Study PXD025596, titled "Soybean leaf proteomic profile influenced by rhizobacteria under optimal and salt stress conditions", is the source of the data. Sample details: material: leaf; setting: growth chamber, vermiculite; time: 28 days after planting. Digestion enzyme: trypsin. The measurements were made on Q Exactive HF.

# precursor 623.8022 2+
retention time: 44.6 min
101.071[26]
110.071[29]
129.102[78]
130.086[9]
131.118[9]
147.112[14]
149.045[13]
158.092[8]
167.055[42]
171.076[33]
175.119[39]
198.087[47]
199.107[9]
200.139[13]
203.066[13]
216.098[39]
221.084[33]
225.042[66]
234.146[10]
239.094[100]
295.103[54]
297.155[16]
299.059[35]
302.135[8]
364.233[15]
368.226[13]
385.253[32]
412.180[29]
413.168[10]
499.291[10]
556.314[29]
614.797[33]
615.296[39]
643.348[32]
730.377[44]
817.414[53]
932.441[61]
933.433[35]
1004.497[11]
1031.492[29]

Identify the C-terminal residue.
Arginine (R).

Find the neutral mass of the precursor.
1245.590 Da, obtained as 2 × (m/z − 1.00728).

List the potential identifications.
1. QSVDSSSGNPIR [99%]

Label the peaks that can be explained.
932.441 -> y9, 817.414 -> y8, 198.087 -> b2-H2O, 730.377 -> y7, 615.296 -> prec-NH3(2+), 216.098 -> b2, 175.119 -> y1, 614.797 -> prec-H2O(2+), 643.348 -> y6, 385.253 -> y3, 412.180 -> b4-H2O, 556.314 -> y5, 1031.492 -> y10, 101.071 -> a1, 297.155 -> b3-H2O, 368.226 -> y3-NH3, 203.066 -> int(DS), 499.291 -> y4, 413.168 -> b4-NH3, 302.135 -> int(SVD), 158.092 -> y1-NH3

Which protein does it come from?
AT-hook motif nuclear-localized protein (LOC100816781, I1NCE2), residues 281 to 292.

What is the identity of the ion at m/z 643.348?
The peak at m/z 643.348 is assigned to y6, which represents the last 6 residues (SGNPIR), charge 1+.

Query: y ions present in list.
y1, y3, y4, y5, y6, y7, y8, y9 and y10.

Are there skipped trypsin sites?
No missed cleavages.